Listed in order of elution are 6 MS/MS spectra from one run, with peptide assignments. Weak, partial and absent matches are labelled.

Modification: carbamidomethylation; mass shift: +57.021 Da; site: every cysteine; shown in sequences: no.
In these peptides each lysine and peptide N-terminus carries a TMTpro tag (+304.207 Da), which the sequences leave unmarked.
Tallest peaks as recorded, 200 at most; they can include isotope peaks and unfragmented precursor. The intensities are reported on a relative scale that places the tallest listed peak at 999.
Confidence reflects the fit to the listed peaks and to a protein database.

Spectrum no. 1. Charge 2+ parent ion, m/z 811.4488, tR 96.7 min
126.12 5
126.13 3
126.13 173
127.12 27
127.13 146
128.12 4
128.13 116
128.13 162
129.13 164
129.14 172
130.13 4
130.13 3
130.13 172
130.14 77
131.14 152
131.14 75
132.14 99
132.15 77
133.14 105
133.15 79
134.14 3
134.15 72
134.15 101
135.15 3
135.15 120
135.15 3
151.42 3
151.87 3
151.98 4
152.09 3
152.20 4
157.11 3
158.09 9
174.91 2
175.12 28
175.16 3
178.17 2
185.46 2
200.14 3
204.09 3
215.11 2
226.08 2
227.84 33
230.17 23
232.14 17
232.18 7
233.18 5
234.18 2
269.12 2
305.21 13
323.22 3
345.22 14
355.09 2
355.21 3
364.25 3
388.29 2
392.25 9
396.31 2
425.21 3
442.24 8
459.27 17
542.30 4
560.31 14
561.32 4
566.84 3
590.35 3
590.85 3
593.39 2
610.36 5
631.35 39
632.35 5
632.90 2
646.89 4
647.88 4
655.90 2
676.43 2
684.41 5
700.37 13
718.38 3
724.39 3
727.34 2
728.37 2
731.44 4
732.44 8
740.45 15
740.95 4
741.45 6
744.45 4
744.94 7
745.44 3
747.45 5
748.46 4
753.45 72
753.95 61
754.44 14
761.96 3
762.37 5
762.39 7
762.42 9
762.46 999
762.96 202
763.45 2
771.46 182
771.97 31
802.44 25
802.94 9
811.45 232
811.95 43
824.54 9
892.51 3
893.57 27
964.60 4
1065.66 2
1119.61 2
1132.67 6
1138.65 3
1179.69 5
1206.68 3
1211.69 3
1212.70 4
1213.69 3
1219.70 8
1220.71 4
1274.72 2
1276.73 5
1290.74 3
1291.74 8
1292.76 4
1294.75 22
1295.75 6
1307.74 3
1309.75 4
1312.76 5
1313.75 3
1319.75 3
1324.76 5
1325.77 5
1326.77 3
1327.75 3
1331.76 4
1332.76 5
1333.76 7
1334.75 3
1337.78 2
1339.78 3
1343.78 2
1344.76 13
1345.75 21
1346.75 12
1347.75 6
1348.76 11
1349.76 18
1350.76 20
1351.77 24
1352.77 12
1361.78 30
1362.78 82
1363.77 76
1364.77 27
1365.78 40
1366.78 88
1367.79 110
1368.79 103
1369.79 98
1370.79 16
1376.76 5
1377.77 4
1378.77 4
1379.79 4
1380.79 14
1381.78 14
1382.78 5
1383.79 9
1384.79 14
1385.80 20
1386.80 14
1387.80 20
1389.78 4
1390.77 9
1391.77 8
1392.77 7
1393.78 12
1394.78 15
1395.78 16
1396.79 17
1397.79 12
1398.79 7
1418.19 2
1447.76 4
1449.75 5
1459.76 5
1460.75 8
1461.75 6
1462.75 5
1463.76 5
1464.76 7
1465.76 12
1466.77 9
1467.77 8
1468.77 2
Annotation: 175.12 = y1 | 232.14 = y2 | 345.22 = y3 | 459.27 = y4 | 560.31 = y5 | 631.35 = y6 | 392.25 = b1 | 824.54 = b2 | 724.39 = b8^2 | 157.11 = y1-18 | 158.09 = y1-17 | 215.11 = y2-17 | 442.24 = y4-17 | 542.30 = y5-18 | 700.37 = y7-98 | 1132.67 = y8-98 | 566.84 = y8-98^2 | 893.57 = b3-98 | 964.60 = b4-98 | 1065.66 = b5-98 | 1179.69 = b6-98 | 590.35 = b6-98^2 | 646.89 = b7-98^2 | 364.25 = a1 | 762.46 = parent-98^2 | 802.44 = parent-18^2 | 811.45 = parent^2 | 305.21 = tag ion | 126.12 = reporter ion | 126.13 = reporter ion | 126.13 = reporter ion | 127.12 = reporter ion | 127.13 = reporter ion | 128.12 = reporter ion | 128.13 = reporter ion | 128.13 = reporter ion | 129.13 = reporter ion | 129.14 = reporter ion | 130.13 = reporter ion | 130.13 = reporter ion | 130.13 = reporter ion | 130.14 = reporter ion | 131.14 = reporter ion | 131.14 = reporter ion | 132.14 = reporter ion | 132.15 = reporter ion | 133.14 = reporter ion | 133.15 = reporter ion | 134.14 = reporter ion | 134.15 = reporter ion | 134.15 = reporter ion | 135.15 = reporter ion | 135.15 = reporter ion | 135.15 = reporter ion | 561.32 = y5 iso1 | 590.85 = b6-98^2 iso1 | 632.35 = y6 iso1 | 762.96 = parent-98^2 iso1 | 802.94 = parent-18^2 iso1 | 811.95 = parent^2 iso1
Top hit: SKS[+79.9663]ATNLGR
Estimated probability: 0.80
Alternatives: S[+79.9663]KSATNLGR, probability 0.15
Protein: Rac GTPase-activating protein 1 (RACGAP1, Q9H0H5)

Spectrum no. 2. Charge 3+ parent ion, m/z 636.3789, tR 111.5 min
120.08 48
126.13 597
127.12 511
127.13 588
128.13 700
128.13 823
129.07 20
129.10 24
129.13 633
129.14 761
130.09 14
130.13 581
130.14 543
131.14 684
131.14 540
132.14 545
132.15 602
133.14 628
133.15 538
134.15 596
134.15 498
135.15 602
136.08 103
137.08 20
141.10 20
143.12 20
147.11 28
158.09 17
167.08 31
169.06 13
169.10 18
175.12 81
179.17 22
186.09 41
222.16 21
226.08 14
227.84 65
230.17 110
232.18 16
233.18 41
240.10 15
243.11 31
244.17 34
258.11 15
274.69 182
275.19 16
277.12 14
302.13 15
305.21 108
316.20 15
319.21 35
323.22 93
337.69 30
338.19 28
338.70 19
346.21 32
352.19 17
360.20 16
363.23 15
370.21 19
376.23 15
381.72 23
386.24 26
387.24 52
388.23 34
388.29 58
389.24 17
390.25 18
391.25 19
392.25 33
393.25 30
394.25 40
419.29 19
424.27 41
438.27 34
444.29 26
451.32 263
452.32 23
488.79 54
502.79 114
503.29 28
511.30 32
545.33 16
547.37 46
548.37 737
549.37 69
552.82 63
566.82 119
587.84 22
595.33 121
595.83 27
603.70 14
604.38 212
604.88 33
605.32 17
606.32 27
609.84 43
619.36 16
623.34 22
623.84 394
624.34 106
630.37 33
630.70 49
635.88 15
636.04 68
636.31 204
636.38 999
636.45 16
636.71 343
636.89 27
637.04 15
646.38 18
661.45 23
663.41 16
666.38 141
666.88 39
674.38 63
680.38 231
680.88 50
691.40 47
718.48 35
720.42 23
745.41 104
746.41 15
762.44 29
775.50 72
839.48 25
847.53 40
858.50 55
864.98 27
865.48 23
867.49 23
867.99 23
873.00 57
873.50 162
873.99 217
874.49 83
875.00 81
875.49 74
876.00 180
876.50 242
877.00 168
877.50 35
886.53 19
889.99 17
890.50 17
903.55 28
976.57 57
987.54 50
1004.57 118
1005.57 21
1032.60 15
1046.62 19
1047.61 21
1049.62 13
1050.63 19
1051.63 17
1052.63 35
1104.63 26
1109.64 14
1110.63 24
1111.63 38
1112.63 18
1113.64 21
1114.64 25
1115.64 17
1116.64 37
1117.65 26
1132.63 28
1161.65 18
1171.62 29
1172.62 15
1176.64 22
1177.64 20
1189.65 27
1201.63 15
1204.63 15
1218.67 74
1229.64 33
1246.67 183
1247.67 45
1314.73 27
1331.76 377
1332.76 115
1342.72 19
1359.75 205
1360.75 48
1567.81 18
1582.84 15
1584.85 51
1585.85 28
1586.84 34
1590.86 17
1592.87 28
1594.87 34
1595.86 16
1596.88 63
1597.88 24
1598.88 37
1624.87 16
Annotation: 451.32 = y1 | 548.37 = y2 | 274.69 = y2^2 | 661.45 = y3 | 718.48 = y4 | 775.50 = y5 | 903.55 = y6 | 1032.60 = y7 | 691.40 = b3 | 346.21 = b3^2 | 762.44 = b4 | 381.72 = b4^2 | 438.27 = b5^2 | 1004.57 = b6 | 502.79 = b6^2 | 1132.63 = b7 | 566.82 = b7^2 | 1189.65 = b8 | 595.33 = b8^2 | 1246.67 = b9 | 623.84 = b9^2 | 1359.75 = b10 | 680.38 = b10^2 | 886.53 = y6-17 | 545.33 = b2-17 | 674.38 = b3-17 | 337.69 = b3-17^2 | 745.41 = b4-17 | 858.50 = b5-17 | 987.54 = b6-17 | 1229.64 = b9-17 | 1342.72 = b10-17 | 663.41 = a3 | 976.57 = a6 | 1104.63 = a7 | 1161.65 = a8 | 1218.67 = a9 | 1331.76 = a10 | 630.37 = parent-18^3 | 630.70 = parent-17^3 | 636.38 = parent^3 | 158.09 = QG-28 internal | 186.09 = QG internal | 240.10 = EQ-18 internal | 243.11 = QGG internal | 258.11 = EQ internal | 302.13 = TEA internal | 305.21 = tag ion | 126.13 = reporter ion | 127.12 = reporter ion | 127.13 = reporter ion | 128.13 = reporter ion | 128.13 = reporter ion | 129.13 = reporter ion | 129.14 = reporter ion | 130.13 = reporter ion | 130.14 = reporter ion | 131.14 = reporter ion | 131.14 = reporter ion | 132.14 = reporter ion | 132.15 = reporter ion | 133.14 = reporter ion | 133.15 = reporter ion | 134.15 = reporter ion | 134.15 = reporter ion | 135.15 = reporter ion | 275.19 = y2^2 iso1 | 452.32 = y1 iso1 | 503.29 = b6^2 iso1 | 549.37 = y2 iso1 | 595.83 = b8^2 iso1 | 624.34 = b9^2 iso1 | 636.71 = parent^3 iso1 | 637.04 = parent^3 iso2 | 680.88 = b10^2 iso1 | 746.41 = b4-17 iso1 | 1005.57 = b6 iso1 | 1247.67 = b9 iso1 | 1332.76 = a10 iso1 | 1360.75 = b10 iso1
Top hit: RTEALEQGGLPK
Estimated probability: 0.99
Precursor error: +0.8 ppm | Matched intensity: 78% | Bonds covered: 9 of 11 | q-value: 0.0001 | Protein: Cyclin-dependent kinase 7 (CDK7, P50613)

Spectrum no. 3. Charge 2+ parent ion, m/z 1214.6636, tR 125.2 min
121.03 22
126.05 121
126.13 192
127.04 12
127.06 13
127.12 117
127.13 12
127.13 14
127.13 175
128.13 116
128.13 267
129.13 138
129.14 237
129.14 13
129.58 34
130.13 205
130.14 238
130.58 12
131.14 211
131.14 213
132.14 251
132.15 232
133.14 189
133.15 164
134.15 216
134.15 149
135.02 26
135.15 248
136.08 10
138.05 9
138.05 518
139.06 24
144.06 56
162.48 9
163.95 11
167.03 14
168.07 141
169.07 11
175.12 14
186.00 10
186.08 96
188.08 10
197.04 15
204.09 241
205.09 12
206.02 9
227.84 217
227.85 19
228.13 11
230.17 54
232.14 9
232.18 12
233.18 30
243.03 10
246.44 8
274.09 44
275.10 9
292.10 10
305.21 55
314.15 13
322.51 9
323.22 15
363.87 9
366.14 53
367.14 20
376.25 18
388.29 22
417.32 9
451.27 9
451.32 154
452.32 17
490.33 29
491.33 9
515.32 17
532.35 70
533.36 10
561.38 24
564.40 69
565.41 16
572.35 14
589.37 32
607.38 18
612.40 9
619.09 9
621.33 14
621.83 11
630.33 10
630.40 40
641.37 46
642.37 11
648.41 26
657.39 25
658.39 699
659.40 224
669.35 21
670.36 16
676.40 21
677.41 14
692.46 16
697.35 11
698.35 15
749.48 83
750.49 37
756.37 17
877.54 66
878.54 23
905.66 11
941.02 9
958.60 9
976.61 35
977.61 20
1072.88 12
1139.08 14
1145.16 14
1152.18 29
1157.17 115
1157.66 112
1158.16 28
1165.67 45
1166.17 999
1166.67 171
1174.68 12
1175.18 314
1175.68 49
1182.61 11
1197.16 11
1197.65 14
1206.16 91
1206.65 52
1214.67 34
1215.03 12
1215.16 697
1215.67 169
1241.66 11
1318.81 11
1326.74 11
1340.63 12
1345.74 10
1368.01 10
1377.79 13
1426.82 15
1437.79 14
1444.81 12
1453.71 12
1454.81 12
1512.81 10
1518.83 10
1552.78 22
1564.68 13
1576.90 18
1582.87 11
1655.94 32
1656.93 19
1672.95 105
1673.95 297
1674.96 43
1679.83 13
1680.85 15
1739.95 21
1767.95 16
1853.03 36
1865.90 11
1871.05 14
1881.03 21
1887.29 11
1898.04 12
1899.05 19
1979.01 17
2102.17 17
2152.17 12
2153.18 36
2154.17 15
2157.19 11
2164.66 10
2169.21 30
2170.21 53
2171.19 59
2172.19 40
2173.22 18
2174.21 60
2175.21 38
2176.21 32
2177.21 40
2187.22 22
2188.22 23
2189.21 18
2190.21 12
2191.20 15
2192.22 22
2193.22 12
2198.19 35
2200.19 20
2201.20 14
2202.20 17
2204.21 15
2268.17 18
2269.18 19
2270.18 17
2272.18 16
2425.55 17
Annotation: 451.32 = y1 | 564.40 = y2 | 692.46 = y3 | 749.48 = y4 | 877.54 = y5 | 976.61 = y6 | 1377.79 = y10 | 1672.95 = y13 | 376.25 = b1 | 532.35 = b2 | 589.37 = b3 | 756.37 = b4 | 1679.83 = b13 | 515.32 = b2-17 | 572.35 = b3-17 | 658.39 = b4-98 | 1241.66 = b10-98 | 621.33 = b10-98^2 | 561.38 = a3 | 1165.67 = parent-98^2 | 1206.16 = parent-17^2 | 1214.67 = parent^2 | 314.15 = QGQ internal | 305.21 = tag ion | 126.13 = reporter ion | 127.12 = reporter ion | 127.13 = reporter ion | 127.13 = reporter ion | 127.13 = reporter ion | 128.13 = reporter ion | 128.13 = reporter ion | 129.13 = reporter ion | 129.14 = reporter ion | 129.14 = reporter ion | 130.13 = reporter ion | 130.14 = reporter ion | 131.14 = reporter ion | 131.14 = reporter ion | 132.14 = reporter ion | 132.15 = reporter ion | 133.14 = reporter ion | 133.15 = reporter ion | 134.15 = reporter ion | 134.15 = reporter ion | 135.15 = reporter ion | 452.32 = y1 iso1 | 533.36 = b2 iso1 | 565.41 = y2 iso1 | 621.83 = b10-98^2 iso1 | 659.40 = b4-98 iso1 | 750.49 = y4 iso1 | 878.54 = y5 iso1 | 977.61 = y6 iso1 | 1206.65 = parent-17^2 iso1 | 1680.85 = b13 iso1
Top hit: ARGS[+79.9663]PPTSSNIVQGQIK
Estimated probability: 0.99
Precursor error: -0.2 ppm | Matched intensity: 46% | Bonds covered: 11 of 16 | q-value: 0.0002 | Protein: WD repeat-containing protein 7 (WDR7, Q9Y4E6)

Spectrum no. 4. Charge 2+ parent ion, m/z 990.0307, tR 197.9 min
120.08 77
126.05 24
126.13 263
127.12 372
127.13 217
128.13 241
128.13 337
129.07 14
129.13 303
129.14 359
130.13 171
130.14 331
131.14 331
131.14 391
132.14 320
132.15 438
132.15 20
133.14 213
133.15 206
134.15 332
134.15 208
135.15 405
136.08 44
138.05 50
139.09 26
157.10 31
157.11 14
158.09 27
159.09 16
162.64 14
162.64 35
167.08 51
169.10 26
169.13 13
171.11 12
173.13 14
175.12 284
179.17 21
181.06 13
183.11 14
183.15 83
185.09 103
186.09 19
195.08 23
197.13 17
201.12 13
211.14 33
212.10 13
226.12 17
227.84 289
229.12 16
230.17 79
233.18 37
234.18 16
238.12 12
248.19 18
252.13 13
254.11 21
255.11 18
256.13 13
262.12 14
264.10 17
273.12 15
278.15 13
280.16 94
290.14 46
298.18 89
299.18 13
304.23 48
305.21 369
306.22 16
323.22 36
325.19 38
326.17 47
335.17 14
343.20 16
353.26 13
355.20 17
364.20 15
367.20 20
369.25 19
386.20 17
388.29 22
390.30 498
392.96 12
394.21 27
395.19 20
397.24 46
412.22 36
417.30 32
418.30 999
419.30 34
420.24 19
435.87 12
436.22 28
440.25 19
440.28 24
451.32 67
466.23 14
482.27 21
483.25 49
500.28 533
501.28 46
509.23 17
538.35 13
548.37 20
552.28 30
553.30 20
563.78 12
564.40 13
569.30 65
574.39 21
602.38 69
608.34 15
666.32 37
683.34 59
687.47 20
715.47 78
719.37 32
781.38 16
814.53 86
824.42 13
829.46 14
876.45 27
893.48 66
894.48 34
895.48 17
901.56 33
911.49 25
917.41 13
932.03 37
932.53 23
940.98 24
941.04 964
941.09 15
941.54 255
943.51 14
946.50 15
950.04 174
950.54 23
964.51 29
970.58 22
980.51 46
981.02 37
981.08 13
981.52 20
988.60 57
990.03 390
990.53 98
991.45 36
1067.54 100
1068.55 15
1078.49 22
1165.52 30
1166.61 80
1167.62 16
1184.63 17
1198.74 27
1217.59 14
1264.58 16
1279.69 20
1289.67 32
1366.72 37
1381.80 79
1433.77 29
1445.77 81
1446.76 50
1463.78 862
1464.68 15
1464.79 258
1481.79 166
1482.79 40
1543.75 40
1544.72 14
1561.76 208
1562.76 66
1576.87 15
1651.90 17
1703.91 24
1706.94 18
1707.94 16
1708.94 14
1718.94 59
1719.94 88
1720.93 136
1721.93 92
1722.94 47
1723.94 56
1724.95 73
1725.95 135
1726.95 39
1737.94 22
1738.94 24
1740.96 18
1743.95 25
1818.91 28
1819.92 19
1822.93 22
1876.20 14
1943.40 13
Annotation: 175.12 = y1 | 290.14 = y2 | 500.28 = y4 | 1078.49 = y9 | 1165.52 = y10 | 1264.58 = y11 | 1561.76 = y14 | 781.38 = y14^2 | 418.30 = b1 | 602.38 = b3 | 715.47 = b4 | 814.53 = b5 | 901.56 = b6 | 1198.74 = b9 | 157.11 = y1-18 | 158.09 = y1-17 | 273.12 = y2-17 | 386.20 = y3-17 | 482.27 = y4-18 | 483.25 = y4-17 | 569.30 = y5-98 | 683.34 = y6-98 | 893.48 = y8-98 | 980.51 = y9-98 | 1067.54 = y10-98 | 1166.61 = y11-98 | 1279.69 = y12-98 | 1366.72 = y13-98 | 1463.78 = y14-98 | 1543.75 = y14-18 | 1544.72 = y14-17 | 970.58 = b7-18 | 1381.80 = b11-98 | 390.30 = a1 | 574.39 = a3 | 687.47 = a4 | 941.04 = parent-98^2 | 990.03 = parent^2 | 157.10 = PS-28 internal | 167.08 = PS-18 internal | 173.13 = SI-28 internal | 183.11 = SI-18 internal | 183.15 = PL-28 internal | 185.09 = PS internal | 201.12 = SI internal | 211.14 = PL internal | 229.12 = LD internal | 280.16 = PSI-18 internal | 298.18 = PSI internal | 325.19 = PLN internal | 326.17 = PLD internal | 397.24 = PSIV internal | 412.22 = SPLN internal | 305.21 = tag ion | 126.13 = reporter ion | 127.12 = reporter ion | 127.13 = reporter ion | 128.13 = reporter ion | 128.13 = reporter ion | 129.13 = reporter ion | 129.14 = reporter ion | 130.13 = reporter ion | 130.14 = reporter ion | 131.14 = reporter ion | 131.14 = reporter ion | 132.14 = reporter ion | 132.15 = reporter ion | 132.15 = reporter ion | 133.14 = reporter ion | 133.15 = reporter ion | 134.15 = reporter ion | 134.15 = reporter ion | 135.15 = reporter ion | 299.18 = PSI internal iso1 | 306.22 = tag ion iso1 | 419.30 = b1 iso1 | 501.28 = y4 iso1 | 894.48 = y8-98 iso1 | 895.48 = y8-98 iso2 | 941.54 = parent-98^2 iso1 | 981.52 = y9-98 iso1 | 990.53 = parent^2 iso1 | 1068.55 = y10-98 iso1 | 1167.62 = y11-98 iso1 | 1464.79 = y14-98 iso1 | 1562.76 = y14 iso1
Top hit: IPSIVSSPLNS[+79.9663]PLDR
Estimated probability: 0.99
Precursor error: +0.4 ppm | Matched intensity: 78% | Bonds covered: 9 of 14 | Protein: Nuclear pore complex protein Nup153 (NUP153, P49790)

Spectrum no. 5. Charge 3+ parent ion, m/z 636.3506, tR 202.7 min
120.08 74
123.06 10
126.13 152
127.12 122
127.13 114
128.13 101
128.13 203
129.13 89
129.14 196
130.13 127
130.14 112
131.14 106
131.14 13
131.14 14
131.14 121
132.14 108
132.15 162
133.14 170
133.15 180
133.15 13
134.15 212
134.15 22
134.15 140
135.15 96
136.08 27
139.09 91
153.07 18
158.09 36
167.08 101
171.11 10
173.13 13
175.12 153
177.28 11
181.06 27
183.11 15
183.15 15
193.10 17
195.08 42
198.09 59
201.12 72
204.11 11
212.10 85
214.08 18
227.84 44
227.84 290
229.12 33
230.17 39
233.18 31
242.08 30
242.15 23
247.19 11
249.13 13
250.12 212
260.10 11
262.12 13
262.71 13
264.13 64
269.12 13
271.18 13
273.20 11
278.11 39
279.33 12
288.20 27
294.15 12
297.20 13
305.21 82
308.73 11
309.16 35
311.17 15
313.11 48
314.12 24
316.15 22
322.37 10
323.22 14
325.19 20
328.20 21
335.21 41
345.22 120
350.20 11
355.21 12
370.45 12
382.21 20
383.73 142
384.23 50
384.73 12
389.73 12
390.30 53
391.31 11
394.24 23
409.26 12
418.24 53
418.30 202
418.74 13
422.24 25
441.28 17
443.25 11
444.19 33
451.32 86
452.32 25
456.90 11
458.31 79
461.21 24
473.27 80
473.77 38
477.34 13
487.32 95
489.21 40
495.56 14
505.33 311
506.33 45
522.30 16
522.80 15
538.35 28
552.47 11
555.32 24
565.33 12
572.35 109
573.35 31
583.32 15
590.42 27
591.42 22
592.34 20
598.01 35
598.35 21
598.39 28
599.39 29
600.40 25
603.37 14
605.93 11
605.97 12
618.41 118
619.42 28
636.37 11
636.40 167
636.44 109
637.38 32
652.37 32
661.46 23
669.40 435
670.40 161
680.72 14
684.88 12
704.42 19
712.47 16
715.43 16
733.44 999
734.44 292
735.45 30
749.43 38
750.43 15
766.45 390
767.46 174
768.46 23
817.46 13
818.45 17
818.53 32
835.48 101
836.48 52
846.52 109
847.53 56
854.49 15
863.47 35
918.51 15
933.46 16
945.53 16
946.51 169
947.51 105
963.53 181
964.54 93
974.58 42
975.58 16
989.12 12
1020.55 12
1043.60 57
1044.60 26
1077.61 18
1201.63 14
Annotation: 175.12 = y1 | 288.20 = y2 | 345.22 = y3 | 458.31 = y4 | 572.35 = y5 | 669.40 = y6 | 335.21 = y6^2 | 766.45 = y7 | 383.73 = y7^2 | 933.46 = y8 | 418.30 = b1 | 505.33 = b2 | 618.41 = b3 | 733.44 = b4 | 846.52 = b5 | 974.58 = b6 | 158.09 = y1-17 | 271.18 = y2-17 | 328.20 = y3-17 | 441.28 = y4-17 | 555.32 = y5-17 | 652.37 = y6-17 | 749.43 = y7-17 | 835.48 = y8-98 | 418.24 = y8-98^2 | 963.53 = y9-98 | 487.32 = b2-18 | 600.40 = b3-18 | 715.43 = b4-18 | 1043.60 = b7-98 | 390.30 = a1 | 477.34 = a2 | 590.42 = a3 | 818.53 = a5 | 171.11 = IG internal | 173.13 = SL-28 internal | 183.11 = SL-18 internal | 201.12 = SL internal | 212.10 = PN internal | 229.12 = LD internal | 242.15 = IQ internal | 309.16 = PPN internal | 316.15 = SLD internal | 325.19 = PNI internal | 382.21 = PNIG internal | 422.24 = PPNI internal | 592.34 = PPNIGL internal | 305.21 = tag ion | 126.13 = reporter ion | 127.12 = reporter ion | 127.13 = reporter ion | 128.13 = reporter ion | 128.13 = reporter ion | 129.13 = reporter ion | 129.14 = reporter ion | 130.13 = reporter ion | 130.14 = reporter ion | 131.14 = reporter ion | 131.14 = reporter ion | 131.14 = reporter ion | 131.14 = reporter ion | 132.14 = reporter ion | 132.15 = reporter ion | 133.14 = reporter ion | 133.15 = reporter ion | 133.15 = reporter ion | 134.15 = reporter ion | 134.15 = reporter ion | 134.15 = reporter ion | 135.15 = reporter ion | 384.23 = y7^2 iso1 | 384.73 = y7^2 iso2 | 391.31 = a1 iso1 | 418.74 = y8-98^2 iso1 | 506.33 = b2 iso1 | 573.35 = y5 iso1 | 619.42 = b3 iso1 | 670.40 = y6 iso1 | 734.44 = b4 iso1 | 735.45 = b4 iso2 | 750.43 = y7-17 iso1 | 767.46 = y7 iso1 | 768.46 = y7 iso2 | 836.48 = y8-98 iso1 | 847.53 = b5 iso1 | 964.54 = y9-98 iso1 | 975.58 = b6 iso1 | 1044.60 = b7-98 iso1
Top hit: LSLDIQS[+79.9663]PPNIGLR
Estimated probability: 0.99
Precursor error: +2.6 ppm | Matched intensity: 73% | Bonds covered: 13 of 13 | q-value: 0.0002 | Protein: Bromodomain and WD repeat-containing protein 1 (BRWD1, Q9NSI6)

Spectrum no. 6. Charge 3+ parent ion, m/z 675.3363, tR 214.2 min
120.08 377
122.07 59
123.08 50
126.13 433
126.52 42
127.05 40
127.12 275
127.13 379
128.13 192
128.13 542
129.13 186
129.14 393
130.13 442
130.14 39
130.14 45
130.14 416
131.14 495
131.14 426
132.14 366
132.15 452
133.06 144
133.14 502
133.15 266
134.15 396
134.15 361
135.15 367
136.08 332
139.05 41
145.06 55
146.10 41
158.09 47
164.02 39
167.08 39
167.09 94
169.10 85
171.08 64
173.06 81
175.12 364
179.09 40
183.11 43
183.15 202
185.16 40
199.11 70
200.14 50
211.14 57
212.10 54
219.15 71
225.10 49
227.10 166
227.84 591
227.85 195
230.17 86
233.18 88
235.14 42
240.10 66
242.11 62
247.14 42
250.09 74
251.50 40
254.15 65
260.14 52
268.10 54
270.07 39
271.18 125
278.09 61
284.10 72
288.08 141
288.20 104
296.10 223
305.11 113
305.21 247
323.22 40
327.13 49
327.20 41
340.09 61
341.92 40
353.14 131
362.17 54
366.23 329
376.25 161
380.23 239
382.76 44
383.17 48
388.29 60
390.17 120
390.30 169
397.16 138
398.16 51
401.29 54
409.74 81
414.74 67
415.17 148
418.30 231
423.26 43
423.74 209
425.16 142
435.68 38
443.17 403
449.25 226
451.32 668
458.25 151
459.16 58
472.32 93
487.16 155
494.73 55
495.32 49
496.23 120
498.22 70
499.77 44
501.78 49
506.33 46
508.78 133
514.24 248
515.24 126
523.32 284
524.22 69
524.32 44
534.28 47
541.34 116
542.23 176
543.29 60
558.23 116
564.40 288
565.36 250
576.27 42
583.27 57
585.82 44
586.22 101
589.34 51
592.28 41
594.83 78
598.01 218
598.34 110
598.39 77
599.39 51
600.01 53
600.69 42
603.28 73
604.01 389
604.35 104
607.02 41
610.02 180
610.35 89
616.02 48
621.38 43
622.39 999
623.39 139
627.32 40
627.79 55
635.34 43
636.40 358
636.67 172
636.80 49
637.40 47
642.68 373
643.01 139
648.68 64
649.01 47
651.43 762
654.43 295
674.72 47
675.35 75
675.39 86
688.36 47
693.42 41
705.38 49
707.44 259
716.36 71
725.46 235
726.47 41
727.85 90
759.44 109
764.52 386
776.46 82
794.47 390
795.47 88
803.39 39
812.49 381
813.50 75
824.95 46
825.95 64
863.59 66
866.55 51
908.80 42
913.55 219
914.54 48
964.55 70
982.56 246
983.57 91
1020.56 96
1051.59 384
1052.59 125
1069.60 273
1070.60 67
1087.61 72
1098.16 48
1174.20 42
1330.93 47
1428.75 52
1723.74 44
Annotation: 175.12 = y1 | 288.20 = y2 | 401.29 = y3 | 472.32 = y4 | 418.30 = b1 | 565.36 = b2 | 622.39 = b3 | 759.44 = b4 | 380.23 = b4^2 | 636.80 = b9^2 | 158.09 = y1-17 | 271.18 = y2-17 | 541.34 = y5-98 | 654.43 = y6-98 | 725.46 = y7-98 | 812.49 = y8-98 | 913.55 = y9-98 | 414.74 = b5-98^2 | 458.25 = b6-98^2 | 508.78 = b7-98^2 | 592.28 = b8-18^2 | 627.79 = b9-18^2 | 727.85 = b11-98^2 | 390.30 = a1 | 642.68 = parent-98^3 | 120.08 = Imm-F | 305.21 = tag ion | 126.13 = reporter ion | 127.12 = reporter ion | 127.13 = reporter ion | 128.13 = reporter ion | 128.13 = reporter ion | 129.13 = reporter ion | 129.14 = reporter ion | 130.13 = reporter ion | 130.14 = reporter ion | 130.14 = reporter ion | 130.14 = reporter ion | 131.14 = reporter ion | 131.14 = reporter ion | 132.14 = reporter ion | 132.15 = reporter ion | 133.14 = reporter ion | 133.15 = reporter ion | 134.15 = reporter ion | 134.15 = reporter ion | 135.15 = reporter ion | 623.39 = b3 iso1 | 643.01 = parent-98^3 iso1 | 726.47 = y7-98 iso1 | 813.50 = y8-98 iso1 | 914.54 = y9-98 iso1
Top hit: LFGHS[+79.9663]STSALS[+79.9663]AILR
Estimated probability: 0.50
Alternatives: LFGHSS[+79.9663]TSALS[+79.9663]AILR, probability 0.45
Protein: E3 ubiquitin-protein ligase HUWE1 (HUWE1, Q7Z6Z7)

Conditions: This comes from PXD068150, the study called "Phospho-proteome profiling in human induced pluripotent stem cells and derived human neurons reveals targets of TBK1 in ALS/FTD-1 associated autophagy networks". The sample was sourced from Homo sapiens. Sample conditions: method: TMTpro 18-plex, Orbitrap HCD MS2. The proteins had been digested by trypsin. The experiment used HCD for fragmentation.